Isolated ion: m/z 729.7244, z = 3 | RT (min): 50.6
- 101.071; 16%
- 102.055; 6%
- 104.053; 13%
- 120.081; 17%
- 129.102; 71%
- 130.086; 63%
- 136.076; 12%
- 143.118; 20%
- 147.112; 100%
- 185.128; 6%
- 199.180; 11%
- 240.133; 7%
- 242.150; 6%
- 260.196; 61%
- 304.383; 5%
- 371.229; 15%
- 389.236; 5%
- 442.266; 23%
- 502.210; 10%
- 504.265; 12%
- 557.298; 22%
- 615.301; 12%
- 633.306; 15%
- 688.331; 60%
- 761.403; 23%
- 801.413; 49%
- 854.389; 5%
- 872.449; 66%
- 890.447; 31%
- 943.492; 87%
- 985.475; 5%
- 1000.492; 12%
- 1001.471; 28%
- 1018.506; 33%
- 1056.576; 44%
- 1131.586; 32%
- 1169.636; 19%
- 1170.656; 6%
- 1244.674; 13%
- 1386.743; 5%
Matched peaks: 147.112 is y1+, 260.196 is y2+, 389.236 is y3+, 504.265 is y4+, 633.306 is y5+, 761.403 is y6+, 890.447 is y7+, 1018.506 is y8+, 1131.586 is y9+, 1244.674 is y10+, 1386.743 is y12+, 442.266 is b4+, 557.298 is b5+, 688.331 is b6+, 801.413 is b7+, 872.449 is b8+, 943.492 is b9+, 1056.576 is b10+, 129.102 is y1-H2O+, 130.086 is y1-NH3+, 371.229 is y3-H2O+, 615.301 is y5-H2O+, 1000.492 is y8-H2O+, 1001.471 is y8-NH3+, 185.128 is int. AI, 242.150 is int. LQ, 502.210 is int. EKED, 101.071 is imm Q, 102.055 is imm E, 104.053 is imm M
Peptide call: KAID(me)DMIAALLQEKEDEIK
How sure: 45%
Next best: K(me)AIDDMIAALLQEKEDEIK (prob. 35%); KAIDD(me)MIAALLQEKEDEIK (prob. 5%)
From protein: Uncharacterized protein (PCOR1329_LOCUS7993, A0ABN9Q5C0) | Protein positions: 419-437 | Measured neutral mass: 2186.151 Da

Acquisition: Material from Prorocentrum donghaiense was analysed. Sample details: material: cells (field phytoplankton); setting: coastal sea, dinoflagellate bloom area; extract: tryptic peptides, high-pH reversed-phase fraction. Enzyme: trypsin. Instrument and fragmentation method: Q Exactive HF, HCD.